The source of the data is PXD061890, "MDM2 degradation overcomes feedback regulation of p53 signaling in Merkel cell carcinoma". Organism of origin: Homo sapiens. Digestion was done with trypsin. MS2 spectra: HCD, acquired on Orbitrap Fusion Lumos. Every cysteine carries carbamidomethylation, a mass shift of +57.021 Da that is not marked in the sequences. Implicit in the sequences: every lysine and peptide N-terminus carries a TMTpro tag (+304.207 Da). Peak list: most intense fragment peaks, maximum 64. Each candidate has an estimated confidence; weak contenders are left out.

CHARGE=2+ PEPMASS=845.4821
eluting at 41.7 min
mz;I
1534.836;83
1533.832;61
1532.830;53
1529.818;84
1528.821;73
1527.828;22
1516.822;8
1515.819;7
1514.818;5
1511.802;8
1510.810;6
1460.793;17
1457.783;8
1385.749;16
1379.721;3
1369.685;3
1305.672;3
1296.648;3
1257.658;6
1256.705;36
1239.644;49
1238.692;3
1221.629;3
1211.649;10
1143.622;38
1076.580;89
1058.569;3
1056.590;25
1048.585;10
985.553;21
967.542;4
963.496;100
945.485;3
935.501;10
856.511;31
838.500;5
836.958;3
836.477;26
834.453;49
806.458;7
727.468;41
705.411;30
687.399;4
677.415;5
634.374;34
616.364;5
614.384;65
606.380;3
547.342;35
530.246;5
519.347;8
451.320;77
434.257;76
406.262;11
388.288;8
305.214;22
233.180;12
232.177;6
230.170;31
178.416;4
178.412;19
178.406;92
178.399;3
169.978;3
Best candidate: ELSAEELYK 0.99
PTMs: only the fixed ones | Molecular formula: C64[13C]14H126N12[15N]4O24 | Calculated mass: 1688.9482 Da | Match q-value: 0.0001 | Protein: Eukaryotic translation initiation factor 4 gamma 3 (EIF4G3, O43432) | Taxon: Homo sapiens | Measured neutral mass: 1688.950 Da
Peaks accounted for:
963.496  b6
1076.580  b7
451.320  y1
434.257  b1
614.384  y2
1239.644  b8
834.453  b5
727.468  y3
1143.622  y7
1256.705  y8
547.342  b2
634.374  b3
856.511  y4
705.411  b4
836.477  precursor-H2O(2+)
1056.590  y6
305.214  intact tag
985.553  y5
406.262  a1
1211.649  a8
935.501  a6
1048.585  a7
519.347  a2
806.458  a5
677.415  a4
838.500  y4-H2O
616.364  b3-H2O
687.399  b4-H2O
967.542  y5-H2O
606.380  a3
945.485  b6-H2O
1058.569  b7-H2O
1221.629  b8-H2O
1238.692  y8-H2O